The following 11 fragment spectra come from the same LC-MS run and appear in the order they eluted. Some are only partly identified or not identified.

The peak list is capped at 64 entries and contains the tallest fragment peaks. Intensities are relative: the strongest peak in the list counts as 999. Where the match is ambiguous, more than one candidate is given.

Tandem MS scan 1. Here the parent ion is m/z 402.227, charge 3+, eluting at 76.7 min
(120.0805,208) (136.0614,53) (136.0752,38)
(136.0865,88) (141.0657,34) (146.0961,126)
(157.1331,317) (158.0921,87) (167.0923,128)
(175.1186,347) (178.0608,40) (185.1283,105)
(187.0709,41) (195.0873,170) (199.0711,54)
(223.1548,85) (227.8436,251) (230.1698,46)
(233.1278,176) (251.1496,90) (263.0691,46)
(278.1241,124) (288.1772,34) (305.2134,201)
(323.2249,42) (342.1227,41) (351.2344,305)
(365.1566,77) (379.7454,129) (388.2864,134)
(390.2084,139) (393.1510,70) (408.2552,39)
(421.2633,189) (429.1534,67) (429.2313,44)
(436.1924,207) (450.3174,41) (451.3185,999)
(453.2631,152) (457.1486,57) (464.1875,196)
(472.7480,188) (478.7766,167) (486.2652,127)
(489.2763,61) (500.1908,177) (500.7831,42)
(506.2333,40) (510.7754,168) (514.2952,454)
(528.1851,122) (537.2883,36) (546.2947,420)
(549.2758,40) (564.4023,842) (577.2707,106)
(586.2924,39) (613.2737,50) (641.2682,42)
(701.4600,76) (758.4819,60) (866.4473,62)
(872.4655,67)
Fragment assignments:
451.3185	y1 +K[TMTpro]
564.4023	y2 +L
701.4600	y3 +H
351.2344	y3²⁺
758.4819	y4 +G
379.7454	y4²⁺
453.2631	y5²⁺ +M[Oxidation]
510.7754	y6²⁺ +D
546.2947	y7²⁺ +A
185.1283	b2 +IA
641.2682	b6
421.2633	y5-CH4SO²⁺
478.7766	y6-CH4SO²⁺
514.2952	y7-CH4SO²⁺
537.2883	y7-H2O²⁺
577.2707	b6-CH4SO
157.1331	a2
613.2737	a6
342.1227	int M[Oxidation]GH
457.1486	int DM[Oxidation]GH
305.2134	tag ion
Plausible peptides:
* IADM[Oxidation]GHLK[TMTpro] 0.99
Mods: oxidation on M4 and a TMTpro tag on K8; Chemical formula: C46[13C]7H90N12[15N]2O15S; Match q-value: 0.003; Taxon: Homo sapiens; Neutral mass: 1203.659 Da; Stretches of unproven order: none

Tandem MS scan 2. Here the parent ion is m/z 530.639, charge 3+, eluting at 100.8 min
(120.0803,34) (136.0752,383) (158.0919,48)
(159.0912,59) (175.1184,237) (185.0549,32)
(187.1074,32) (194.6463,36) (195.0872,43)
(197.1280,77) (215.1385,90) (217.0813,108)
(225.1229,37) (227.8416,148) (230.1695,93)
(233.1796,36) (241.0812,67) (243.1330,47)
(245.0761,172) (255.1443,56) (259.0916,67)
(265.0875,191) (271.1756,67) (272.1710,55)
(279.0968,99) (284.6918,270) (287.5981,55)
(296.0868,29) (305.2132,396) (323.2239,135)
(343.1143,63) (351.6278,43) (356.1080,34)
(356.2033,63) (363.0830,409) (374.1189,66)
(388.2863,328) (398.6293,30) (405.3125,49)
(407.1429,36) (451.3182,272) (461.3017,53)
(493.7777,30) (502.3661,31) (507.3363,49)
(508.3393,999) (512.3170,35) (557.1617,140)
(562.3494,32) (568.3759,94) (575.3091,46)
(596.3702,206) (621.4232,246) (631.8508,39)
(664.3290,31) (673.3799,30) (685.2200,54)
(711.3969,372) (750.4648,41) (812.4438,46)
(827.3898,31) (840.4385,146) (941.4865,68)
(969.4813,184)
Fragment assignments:
451.3182	y1 +K[TMTpro]
508.3393	y2 +G
621.4232	y3 +L
750.4648	y4 +E
596.3702	b2 +K[TMTpro]Y
711.3969	b3 +D
356.2033	b3²⁺
840.4385	b4 +E
969.4813	b5 +E
405.3125	a1
568.3759	a2
812.4438	a4
941.4865	a5
215.1385	int EL-CO
217.0813	int DE-CO
225.1229	int EL-H2O
241.0812	int EE-H2O
243.1330	int EL
245.0761	int DE
259.0916	int EE
279.0968	int YD
356.1080	int DEE-H2O
374.1189	int DEE
136.0752	imm. Y
305.2132	tag ion
Plausible peptides:
* K[TMTpro]YDEELGK[TMTpro] 0.90
Mods: a TMTpro tag on K1 and a TMTpro tag on K8; Chemical formula: C59[13C]14H118N12[15N]4O22; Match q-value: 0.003; Taxon: Homo sapiens; Neutral mass: 1588.895 Da; Stretches of unproven order: K1-Y2

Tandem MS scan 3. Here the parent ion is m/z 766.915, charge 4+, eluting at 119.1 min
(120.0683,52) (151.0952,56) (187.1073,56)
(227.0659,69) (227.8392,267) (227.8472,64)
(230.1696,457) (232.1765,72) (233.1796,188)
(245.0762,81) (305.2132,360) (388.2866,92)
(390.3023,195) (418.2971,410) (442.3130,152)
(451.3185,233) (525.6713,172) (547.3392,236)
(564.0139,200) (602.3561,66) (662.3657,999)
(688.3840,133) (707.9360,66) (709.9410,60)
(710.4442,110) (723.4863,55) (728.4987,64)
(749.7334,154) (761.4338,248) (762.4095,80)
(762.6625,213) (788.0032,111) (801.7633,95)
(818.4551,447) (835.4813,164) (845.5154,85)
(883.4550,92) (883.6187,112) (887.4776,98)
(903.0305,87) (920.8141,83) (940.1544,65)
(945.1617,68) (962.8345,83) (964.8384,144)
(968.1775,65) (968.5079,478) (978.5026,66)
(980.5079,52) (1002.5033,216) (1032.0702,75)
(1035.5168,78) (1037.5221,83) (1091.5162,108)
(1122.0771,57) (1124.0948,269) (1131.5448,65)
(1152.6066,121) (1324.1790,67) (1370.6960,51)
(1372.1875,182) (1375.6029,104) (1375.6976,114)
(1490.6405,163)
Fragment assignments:
451.3185	y1 +K[TMTpro]
883.6187	y2 +K[TMTpro]
442.3130	y2²⁺
788.0032	y6²⁺
525.6713	y6³⁺
845.5154	y7²⁺ +D
564.0139	y7³⁺
903.0305	y8²⁺ +D
602.3561	y8³⁺
1032.0702	y10²⁺ +EE
688.3840	y10³⁺
1124.0948	y12²⁺ +S[Dehydrated]D
749.7334	y12³⁺
1152.6066	y13²⁺ +G
801.7633	y14³⁺ +V
1324.1790	y16²⁺ +ED
418.2971	b1 +[TMTpro]-I
547.3392	b2 +E
662.3657	b3 +D
761.4338	b4 +V
818.4551	b5 +G
887.4776	b6 +S[Dehydrated]
1002.5033	b7 +D
1131.5448	b8 +E
1375.6029	b10 +ED
1490.6405	b11 +D
1091.5162	b15²⁺
390.3023	a1
762.4095	prec-H2O⁴⁺
762.6625	prec-NH3⁴⁺
227.0659	int ED-H2O
245.0762	int ED
305.2132	tag ion
Plausible peptides:
* [TMTpro]-IEDVGS[Dehydrated]DEEDDSGK[TMTpro]DK[TMTpro]K[TMTpro] 0.85
* something else 0.15
Mods: a TMTpro tag on the N-terminus, dehydration on S6, a TMTpro tag on K14, a TMTpro tag on K16 and a TMTpro tag on K17; Chemical formula: C106[13C]28H218N24[15N]8O47; Neutral mass: 3063.631 Da; Stretches of unproven order: S12-D15

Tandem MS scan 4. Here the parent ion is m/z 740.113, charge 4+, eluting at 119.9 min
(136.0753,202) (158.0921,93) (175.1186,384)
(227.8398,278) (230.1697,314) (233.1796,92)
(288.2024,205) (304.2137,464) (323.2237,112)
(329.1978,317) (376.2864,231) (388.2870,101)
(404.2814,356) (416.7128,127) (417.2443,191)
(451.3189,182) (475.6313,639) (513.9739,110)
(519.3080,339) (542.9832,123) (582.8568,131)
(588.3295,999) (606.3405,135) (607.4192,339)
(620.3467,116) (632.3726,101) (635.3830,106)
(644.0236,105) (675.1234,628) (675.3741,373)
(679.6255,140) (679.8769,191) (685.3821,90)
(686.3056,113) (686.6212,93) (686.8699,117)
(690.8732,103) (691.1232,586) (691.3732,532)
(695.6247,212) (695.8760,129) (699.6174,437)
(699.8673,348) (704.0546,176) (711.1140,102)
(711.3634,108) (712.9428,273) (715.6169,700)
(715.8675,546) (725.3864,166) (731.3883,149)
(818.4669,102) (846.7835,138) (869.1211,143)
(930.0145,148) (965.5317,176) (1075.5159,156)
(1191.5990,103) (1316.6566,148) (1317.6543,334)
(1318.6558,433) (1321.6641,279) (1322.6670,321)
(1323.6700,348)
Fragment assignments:
175.1186	y1 +R
607.4192	y2 +K[TMTpro]
304.2137	y2²⁺
712.9428	y7²⁺
475.6313	y7³⁺
513.9739	y8³⁺ +N[Deamidated]
542.9832	y9³⁺ +S
404.2814	b1 +[TMTpro]-V
519.3080	b2 +D
686.3056	b3 +S[Phospho]
158.0921	y1-NH3
588.3295	b3-H3PO4
685.3821	b4-H3PO4
376.2864	a1
715.6169	prec-H3PO4⁴⁺
136.0753	imm. Y
715.8675	prec-H3PO4⁴⁺ 13C
Plausible peptides:
* [TMTpro]-VDS[Phospho]PM[Oxidation]AY[Phospho]SSN[Deamidated]GK[TMTpro]VNDK[TMTpro]R 0.55
* [TMTpro]-VDS[Phospho]PM[Oxidation]AYS[Phospho]SNGK[TMTpro]VNDK[TMTpro]R selected as M+1 0.05
* something else 0.40
Neutral mass: 2956.423 Da

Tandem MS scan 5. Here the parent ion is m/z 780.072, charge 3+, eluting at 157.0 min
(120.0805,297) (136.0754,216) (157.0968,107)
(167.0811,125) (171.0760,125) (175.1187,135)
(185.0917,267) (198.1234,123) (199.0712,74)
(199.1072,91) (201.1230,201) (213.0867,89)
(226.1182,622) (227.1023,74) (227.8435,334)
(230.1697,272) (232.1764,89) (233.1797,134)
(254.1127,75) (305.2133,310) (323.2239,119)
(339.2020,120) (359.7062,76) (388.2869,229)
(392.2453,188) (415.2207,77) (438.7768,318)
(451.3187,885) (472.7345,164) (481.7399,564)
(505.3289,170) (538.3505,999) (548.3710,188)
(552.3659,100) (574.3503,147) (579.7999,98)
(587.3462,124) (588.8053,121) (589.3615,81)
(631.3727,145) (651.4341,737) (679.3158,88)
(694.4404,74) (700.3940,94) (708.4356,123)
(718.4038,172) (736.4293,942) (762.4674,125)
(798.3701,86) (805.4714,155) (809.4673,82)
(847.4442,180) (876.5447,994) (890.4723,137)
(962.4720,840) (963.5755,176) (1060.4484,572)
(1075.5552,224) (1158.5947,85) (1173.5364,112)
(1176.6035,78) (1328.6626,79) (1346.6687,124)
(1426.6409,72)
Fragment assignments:
451.3187	y1 +K[TMTpro]
538.3505	y2 +S
651.4341	y3 +L
876.5447	y5 +PQ
438.7768	y5²⁺
963.5755	y6 +S
392.2453	b1 +[TMTpro]-S
505.3289	b2 +I
1060.4484	b7
1173.5364	b8 +I
762.4674	y4-NH3
574.3503	b3-H3PO4
631.3727	b4-H3PO4
718.4038	b5-H3PO4
798.3701	b5-H2O
847.4442	b6-H3PO4
962.4720	b7-H3PO4
1075.5552	b8-H3PO4
1176.6035	b9-H3PO4
157.0968	int SP-CO
167.0811	int SP-H2O
185.0917	int SP
198.1234	int PQ-CO
201.1230	int LS
226.1182	int PQ
339.2020	int PQL
305.2133	tag ion
Plausible peptides:
* [TMTpro]-SIS[Phospho]GSEDITTSPQLSK[TMTpro] 0.95
Mods: a TMTpro tag on the N-terminus, phosphorylation on S3 and a TMTpro tag on K16; Chemical formula: C84[13C]14H167N20[15N]4O38P; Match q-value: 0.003; Taxon: Homo sapiens; Neutral mass: 2337.194 Da; Stretches of unproven order: S3-D7, P12-Q13

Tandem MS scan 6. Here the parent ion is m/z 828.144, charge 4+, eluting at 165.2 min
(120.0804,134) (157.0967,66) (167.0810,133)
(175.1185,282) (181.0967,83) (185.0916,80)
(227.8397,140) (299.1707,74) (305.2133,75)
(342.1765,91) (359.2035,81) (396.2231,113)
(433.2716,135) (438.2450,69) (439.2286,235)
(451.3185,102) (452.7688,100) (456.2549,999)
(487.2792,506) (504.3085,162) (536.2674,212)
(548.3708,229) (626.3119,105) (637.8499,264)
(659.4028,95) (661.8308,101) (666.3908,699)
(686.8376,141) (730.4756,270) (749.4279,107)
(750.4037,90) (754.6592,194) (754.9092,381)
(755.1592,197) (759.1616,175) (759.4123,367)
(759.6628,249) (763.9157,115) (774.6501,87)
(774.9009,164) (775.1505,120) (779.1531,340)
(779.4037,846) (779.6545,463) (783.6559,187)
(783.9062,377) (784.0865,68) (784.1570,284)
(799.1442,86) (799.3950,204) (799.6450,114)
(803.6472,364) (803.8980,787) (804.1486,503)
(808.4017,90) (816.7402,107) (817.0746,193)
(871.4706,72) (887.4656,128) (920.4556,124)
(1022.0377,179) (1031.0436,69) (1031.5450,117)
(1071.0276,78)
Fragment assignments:
175.1185	y1 +R
359.2035	y3 +PS
456.2549	y4 +P
666.3908	y6 +PI
686.8376	y12²⁺
433.2716	b1 +[TMTpro]-Q
504.3085	b2 +A
452.7688	b5²⁺ +PFR
536.2674	b6²⁺ +S[Phospho]
342.1765	y3-NH3
438.2450	y4-H2O
439.2286	y4-NH3
749.4279	y7-H3PO4
637.8499	y12-H3PO4²⁺
1071.0276	y20-H3PO4²⁺
487.2792	b2-NH3
626.3119	b8-H3PO4²⁺
661.8308	b9-H3PO4²⁺
920.4556	b14-H3PO4²⁺
803.6472	prec-H3PO4⁴⁺
157.0967	int PS-CO
167.0810	int PS-H2O
185.0916	int PS
120.0804	imm. F
305.2133	tag ion
803.8980	prec-H3PO4⁴⁺ 13C
804.1486	prec-H3PO4⁴⁺ 13C2
Plausible peptides:
* [TMTpro]-QAPFRS[Phospho]PT[Phospho]APSVFSPTGNRT[Phospho]PIPPSR 0.75
* [TMTpro]-QAPFRS[Phospho]PTAPSVFS[Phospho]PTGNRT[Phospho]PIPPSR 0.15
* [TMTpro]-QAPFRS[Phospho]PT[Phospho]APSVFSPT[Phospho]GNRTPIPPSR 0.05
Taxon: Homo sapiens; Neutral mass: 3308.547 Da

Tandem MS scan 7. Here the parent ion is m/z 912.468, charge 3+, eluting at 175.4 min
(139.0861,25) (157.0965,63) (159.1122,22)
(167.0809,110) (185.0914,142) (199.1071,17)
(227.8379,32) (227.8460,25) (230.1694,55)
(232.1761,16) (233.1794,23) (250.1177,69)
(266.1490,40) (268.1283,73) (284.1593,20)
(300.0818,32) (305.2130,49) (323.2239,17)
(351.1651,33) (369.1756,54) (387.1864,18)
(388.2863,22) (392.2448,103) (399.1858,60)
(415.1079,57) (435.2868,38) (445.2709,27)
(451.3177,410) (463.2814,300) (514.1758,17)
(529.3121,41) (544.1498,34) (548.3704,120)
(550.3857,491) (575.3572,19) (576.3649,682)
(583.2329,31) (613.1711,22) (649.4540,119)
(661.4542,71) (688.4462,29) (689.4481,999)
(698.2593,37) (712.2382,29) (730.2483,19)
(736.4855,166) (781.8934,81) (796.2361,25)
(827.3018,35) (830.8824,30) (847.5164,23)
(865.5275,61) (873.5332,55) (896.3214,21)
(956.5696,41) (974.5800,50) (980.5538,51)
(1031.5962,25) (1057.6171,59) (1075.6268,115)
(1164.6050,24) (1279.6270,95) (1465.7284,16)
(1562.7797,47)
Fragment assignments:
451.3177	y1 +K[TMTpro]
550.3857	y2 +V
649.4540	y3 +V
736.4855	y4 +S
865.5275	y5 +E
980.5538	y6 +D
830.8824	y12²⁺
392.2448	b1 +[TMTpro]-S
463.2814	b2 +A
576.3649	b3 +I
689.4481	b4 +I
873.5332	b6 +PS
974.5800	b7 +T
1075.6268	b8 +T
847.5164	y5-H2O
1164.6050	y8-H3PO4
1279.6270	y9-H3PO4
1465.7284	y11-H3PO4
1562.7797	y12-H3PO4
781.8934	y12-H3PO4²⁺
445.2709	b2-H2O
956.5696	b7-H2O
1057.6171	b8-H2O
435.2868	a2
548.3704	a3
661.4542	a4
157.0965	int PS-CO
167.0809	int PS-H2O
185.0914	int PS
199.1071	int TP
266.1490	int PSV-H2O
284.1593	int PSV
387.1864	int PSTT
399.1858	int PSVD
305.2130	tag ion
Plausible peptides:
* [TMTpro]-SAIIPSTTPSVDS[Phospho]DDESVVK[TMTpro] 0.80
* [TMTpro]-SAIIPSTTPS[Phospho]VDSDDESVVK[TMTpro] 0.15
Taxon: Homo sapiens; Neutral mass: 2734.382 Da

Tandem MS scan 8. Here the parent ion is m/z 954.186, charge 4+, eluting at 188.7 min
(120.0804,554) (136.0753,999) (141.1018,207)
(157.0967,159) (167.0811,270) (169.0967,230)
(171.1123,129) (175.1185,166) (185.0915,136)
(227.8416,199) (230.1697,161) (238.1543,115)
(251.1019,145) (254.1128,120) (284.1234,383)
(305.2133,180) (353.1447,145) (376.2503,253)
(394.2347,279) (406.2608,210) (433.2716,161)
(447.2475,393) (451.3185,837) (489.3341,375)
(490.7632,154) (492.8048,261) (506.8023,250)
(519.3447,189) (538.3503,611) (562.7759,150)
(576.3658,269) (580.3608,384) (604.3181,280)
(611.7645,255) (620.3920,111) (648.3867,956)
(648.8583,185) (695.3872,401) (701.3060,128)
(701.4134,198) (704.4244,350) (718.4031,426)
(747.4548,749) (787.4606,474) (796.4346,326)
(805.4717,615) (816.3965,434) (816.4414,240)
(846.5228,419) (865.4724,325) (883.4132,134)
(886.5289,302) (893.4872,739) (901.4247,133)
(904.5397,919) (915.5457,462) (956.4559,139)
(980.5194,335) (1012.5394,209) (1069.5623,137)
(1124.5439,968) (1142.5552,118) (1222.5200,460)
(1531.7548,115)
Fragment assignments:
451.3185	y1 +K[TMTpro]
580.3608	y2 +E
695.3872	y3 +D
796.4346	y4 +T
893.4872	y5 +P
447.2475	y5²⁺
980.5194	y6 +S
490.7632	y6²⁺
1531.7548	y10
406.2608	b1 +[TMTpro]-T
519.3447	b2 +L
648.3867	b3 +E
747.4548	b4 +V
846.5228	b5 +V
915.5457	b6-H3PO4
620.3920	a3
136.0753	imm. Y
305.2133	tag ion
Plausible peptides:
* [TMTpro]-TLEVVS[Phospho]PS[Phospho]QS[Phospho]VTGSAGHTPYYQSPTDEK[TMTpro] 0.45
* [TMTpro]-TLEVVS[Phospho]PSQS[Phospho]VT[Phospho]GSAGHTPYYQSPTDEK[TMTpro] 0.25
* [TMTpro]-TLEVVS[Phospho]PS[Phospho]QSVT[Phospho]GSAGHTPYYQSPTDEK[TMTpro] 0.20
Taxon: Homo sapiens; Neutral mass: 3812.715 Da

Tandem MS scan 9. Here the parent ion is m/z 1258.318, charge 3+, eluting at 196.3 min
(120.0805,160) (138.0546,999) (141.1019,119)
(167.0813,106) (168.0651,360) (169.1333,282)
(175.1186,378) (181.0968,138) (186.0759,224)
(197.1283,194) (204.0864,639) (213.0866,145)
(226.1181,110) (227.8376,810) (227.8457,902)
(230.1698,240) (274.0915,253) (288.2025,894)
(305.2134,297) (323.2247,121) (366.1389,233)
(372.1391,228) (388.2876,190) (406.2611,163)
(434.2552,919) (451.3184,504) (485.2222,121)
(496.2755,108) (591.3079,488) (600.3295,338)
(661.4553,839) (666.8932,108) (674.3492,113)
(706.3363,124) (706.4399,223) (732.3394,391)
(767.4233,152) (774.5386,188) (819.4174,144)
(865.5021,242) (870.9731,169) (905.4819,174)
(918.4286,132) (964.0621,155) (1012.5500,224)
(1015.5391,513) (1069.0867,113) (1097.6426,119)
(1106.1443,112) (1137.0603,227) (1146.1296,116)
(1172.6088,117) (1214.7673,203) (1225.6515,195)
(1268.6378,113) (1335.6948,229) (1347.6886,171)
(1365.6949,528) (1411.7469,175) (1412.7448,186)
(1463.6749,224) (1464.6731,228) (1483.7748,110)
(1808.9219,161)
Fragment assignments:
175.1186	y1 +R
288.2025	y2 +I
591.3079	y5 +TSD
706.3363	y6 +D
819.4174	y7 +L
1015.5391	y9 +PV
1463.6749	y13
732.3394	y13²⁺
434.2552	b1 +[TMTpro]-E
870.9731	b10²⁺
1012.5500	b13²⁺ +SPV
1069.0867	b14²⁺ +I
1268.6378	y12-H3PO4
1365.6949	y13-H3PO4
600.3295	b3-H3PO4
1411.7469	b7-H2O
865.5021	b11-H3PO4²⁺
905.4819	b11-H2O²⁺
1106.1443	b16-H3PO4²⁺
1146.1296	b16-H2O²⁺
406.2611	a1
496.2755	int PTISP
305.2134	tag ion
1412.7448	b7-H2O 13C
1464.6731	y13 13C
Plausible peptides:
* [TMTpro]-EPS[Phospho]PTK[TMTpro]TPTISPVITAPPSS[Phospho]PVLDTSDIR selected as M+1 0.70
* [TMTpro]-EPS[Phospho]PTK[TMTpro]TPTISPVITAPPS[Phospho]SPVLDTSDIR selected as M+1 0.15
* something else 0.15
Taxon: Homo sapiens; Neutral mass: 3771.932 Da (M+1 peak)

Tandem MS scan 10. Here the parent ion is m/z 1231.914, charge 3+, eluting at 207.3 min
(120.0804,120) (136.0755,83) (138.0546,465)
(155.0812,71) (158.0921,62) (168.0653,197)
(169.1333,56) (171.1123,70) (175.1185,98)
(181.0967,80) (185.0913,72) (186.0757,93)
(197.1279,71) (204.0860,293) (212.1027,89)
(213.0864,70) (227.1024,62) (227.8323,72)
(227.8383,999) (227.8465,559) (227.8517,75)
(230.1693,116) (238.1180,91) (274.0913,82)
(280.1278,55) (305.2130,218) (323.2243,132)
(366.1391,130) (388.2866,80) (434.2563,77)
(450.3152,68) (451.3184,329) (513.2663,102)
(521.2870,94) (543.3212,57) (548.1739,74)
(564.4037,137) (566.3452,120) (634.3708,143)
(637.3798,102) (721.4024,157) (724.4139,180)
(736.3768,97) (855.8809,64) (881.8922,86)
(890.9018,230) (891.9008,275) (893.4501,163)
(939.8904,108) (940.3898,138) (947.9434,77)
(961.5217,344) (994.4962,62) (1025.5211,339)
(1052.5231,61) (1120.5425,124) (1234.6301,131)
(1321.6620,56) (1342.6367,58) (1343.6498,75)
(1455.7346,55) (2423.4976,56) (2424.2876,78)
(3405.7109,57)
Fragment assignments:
451.3184	y1 +K[TMTpro]
566.3452	y2 +D
637.3798	y3 +A
724.4139	y4 +S
1025.5211	y7 +PGM[Oxidation]
513.2663	y7²⁺
1342.6367	y10 +DTT
1455.7346	y11 +I
434.2563	b1 +[TMTpro]-E
521.2870	b2 +S
634.3708	b3 +L
721.4024	b4 +S
893.4501	b6 +GD
994.4962	b7 +T
961.5217	y7-CH4SO
1120.5425	b9-H3PO4
120.0804	imm. F
305.2130	tag ion
1343.6498	y10 13C
Plausible peptides:
* [TMTpro]-ESLSGDTGS[Phospho]LSC[Carbamidomethyl]DNALFVIDTTPGM[Oxidation]SADK[TMTpro] selected as M+1 0.65
* [TMTpro]-ESLSGDTGSLS[Phospho]C[Carbamidomethyl]DNALFVIDTTPGM[Oxidation]SADK[TMTpro] selected as M+1 0.30
Taxon: Homo sapiens; Neutral mass: 3692.720 Da (M+1 peak)

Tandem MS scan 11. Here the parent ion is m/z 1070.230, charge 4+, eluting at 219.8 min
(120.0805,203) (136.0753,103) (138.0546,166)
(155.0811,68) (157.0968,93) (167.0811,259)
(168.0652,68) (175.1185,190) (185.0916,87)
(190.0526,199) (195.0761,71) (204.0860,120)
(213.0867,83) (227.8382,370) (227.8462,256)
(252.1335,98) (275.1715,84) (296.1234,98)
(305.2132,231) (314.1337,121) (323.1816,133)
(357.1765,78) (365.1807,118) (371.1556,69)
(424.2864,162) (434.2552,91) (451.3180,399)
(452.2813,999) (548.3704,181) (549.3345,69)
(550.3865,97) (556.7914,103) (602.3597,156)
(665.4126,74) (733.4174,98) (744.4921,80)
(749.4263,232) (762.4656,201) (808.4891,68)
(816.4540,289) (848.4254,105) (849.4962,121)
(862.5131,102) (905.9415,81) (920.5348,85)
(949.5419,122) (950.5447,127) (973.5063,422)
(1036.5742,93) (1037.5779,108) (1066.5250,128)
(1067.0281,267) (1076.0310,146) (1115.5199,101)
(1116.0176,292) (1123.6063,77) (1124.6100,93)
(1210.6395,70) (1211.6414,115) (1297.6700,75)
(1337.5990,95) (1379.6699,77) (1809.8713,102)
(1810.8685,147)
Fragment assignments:
175.1185	y1 +R
602.3597	y6
749.4263	y7 +F
862.5131	y8 +L
949.5419	y9 +S
1036.5742	y10 +S
1123.6063	y11 +S
1210.6395	y12 +S
1297.6700	y13 +S
1809.8713	y18
1115.5199	y21²⁺ +PRS[Phospho]
452.2813	b1 +[TMTpro]-F
549.3345	b2 +P
733.4174	b4 +PS
1066.5250	y21-H3PO4²⁺
816.4540	b5-H3PO4
424.2864	a1
296.1234	int PSE-H2O
314.1337	int PSE
120.0805	imm. F
305.2132	tag ion
950.5447	y9 13C
1037.5779	y10 13C
1067.0281	y21-H3PO4²⁺ 13C
1124.6100	y11 13C
1810.8685	y18 13C
Plausible peptides:
* [TMTpro]-FPPST[Phospho]PSEVLS[Phospho]PTEDPRS[Phospho]PPAC[Carbamidomethyl]SSSSSSLFSAVVAR 0.50
* [TMTpro]-FPPST[Phospho]PS[Phospho]EVLSPTEDPRS[Phospho]PPAC[Carbamidomethyl]SSSSSSLFSAVVAR 0.15
* [TMTpro]-FPPSTPS[Phospho]EVLS[Phospho]PTEDPRS[Phospho]PPAC[Carbamidomethyl]SSSSSSLFSAVVAR 0.05
* [TMTpro]-FPPST[Phospho]PSEVLSPT[Phospho]EDPRS[Phospho]PPAC[Carbamidomethyl]SSSSSSLFSAVVAR 0.05
* something else 0.25
Neutral mass: 4276.891 Da

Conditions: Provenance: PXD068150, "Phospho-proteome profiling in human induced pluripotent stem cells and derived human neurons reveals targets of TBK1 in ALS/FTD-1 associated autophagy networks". The biological material was derived from Homo sapiens. The sample: method: TMTpro 18-plex, Orbitrap HCD MS2. Cleaved with trypsin. Fragmented using HCD.